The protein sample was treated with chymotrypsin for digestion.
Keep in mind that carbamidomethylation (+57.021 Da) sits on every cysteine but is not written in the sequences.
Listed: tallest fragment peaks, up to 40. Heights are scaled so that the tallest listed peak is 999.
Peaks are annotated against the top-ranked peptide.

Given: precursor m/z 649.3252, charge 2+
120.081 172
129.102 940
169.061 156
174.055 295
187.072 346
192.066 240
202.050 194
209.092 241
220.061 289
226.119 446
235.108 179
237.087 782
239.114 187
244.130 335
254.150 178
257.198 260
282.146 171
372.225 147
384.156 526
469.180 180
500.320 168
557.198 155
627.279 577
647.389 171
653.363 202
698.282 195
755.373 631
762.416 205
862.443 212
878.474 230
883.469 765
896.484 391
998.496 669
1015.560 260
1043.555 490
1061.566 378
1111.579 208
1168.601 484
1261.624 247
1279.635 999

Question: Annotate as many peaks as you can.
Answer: 237.087 y1 +W(diox) | 384.156 y2 +F | 627.279 y4 +KD | 755.373 y5 +K | 883.469 y6 +K | 998.496 y7 +D | 1111.579 y8 +L | 1168.601 y9 +G | 187.072 b2 +EG | 1061.566 b9 | 169.061 b2-H2O | 282.146 b3-H2O | 653.363 b6-H2O | 896.484 b8-H2O | 1043.555 b9-H2O | 244.130 internal-DK | 257.198 internal-KK | 372.225 internal-DKK | 500.320 internal-DKKK | 120.081 imm F

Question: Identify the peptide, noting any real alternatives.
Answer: EGLDKKKDFW(diox)
Probability correct: 90%
Could also be: n/a